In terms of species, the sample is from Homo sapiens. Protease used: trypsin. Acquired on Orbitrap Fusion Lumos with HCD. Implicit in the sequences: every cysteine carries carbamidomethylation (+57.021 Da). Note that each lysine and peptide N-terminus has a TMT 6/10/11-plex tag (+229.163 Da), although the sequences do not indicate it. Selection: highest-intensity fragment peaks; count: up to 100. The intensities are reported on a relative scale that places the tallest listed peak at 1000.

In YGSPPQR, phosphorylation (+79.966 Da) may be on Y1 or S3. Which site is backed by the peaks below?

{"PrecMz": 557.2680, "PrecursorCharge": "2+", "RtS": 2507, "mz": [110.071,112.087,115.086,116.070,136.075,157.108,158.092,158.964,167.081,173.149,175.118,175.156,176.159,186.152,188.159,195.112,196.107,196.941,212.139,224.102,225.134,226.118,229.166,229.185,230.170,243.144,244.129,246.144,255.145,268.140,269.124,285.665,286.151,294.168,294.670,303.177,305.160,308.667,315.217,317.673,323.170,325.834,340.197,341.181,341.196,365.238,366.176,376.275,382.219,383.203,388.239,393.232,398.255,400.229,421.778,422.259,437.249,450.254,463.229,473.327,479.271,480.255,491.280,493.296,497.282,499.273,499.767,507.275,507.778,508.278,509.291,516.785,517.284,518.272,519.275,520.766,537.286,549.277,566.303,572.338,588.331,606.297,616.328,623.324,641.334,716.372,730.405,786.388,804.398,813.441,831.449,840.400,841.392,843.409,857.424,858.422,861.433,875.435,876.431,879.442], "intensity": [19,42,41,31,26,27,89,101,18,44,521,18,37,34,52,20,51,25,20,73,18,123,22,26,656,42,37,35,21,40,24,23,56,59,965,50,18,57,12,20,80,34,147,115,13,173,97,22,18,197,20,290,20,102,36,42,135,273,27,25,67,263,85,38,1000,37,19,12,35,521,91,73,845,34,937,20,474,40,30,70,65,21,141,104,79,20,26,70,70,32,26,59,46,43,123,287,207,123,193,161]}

The site is S3, and the peptide is written YGS[Phospho]PPQR. Take b1 at 393.232 and b2 at 450.254: this evidence fits S3 and not Y1.

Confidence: secure
Ions assigned: 175.118 y1, 303.177 y2, 400.229 y3, 497.282 y4, 393.232 b1, 450.254 b2, 157.108 y1-H2O, 158.092 y1-NH3, 286.151 y2-NH3, 382.219 y3-H2O, 383.203 y3-NH3, 479.271 y4-H2O, 480.255 y4-NH3, 566.303 y5-H3PO4, 623.324 y6-H3PO4, 519.275 b3-H3PO4, 616.328 b4-H3PO4, 365.238 a1, 422.259 a2, 508.278 p-H3PO4++, 323.170 int(PPQ), 112.087 imm. R-NH3, 136.075 imm. Y, 230.170 whole tag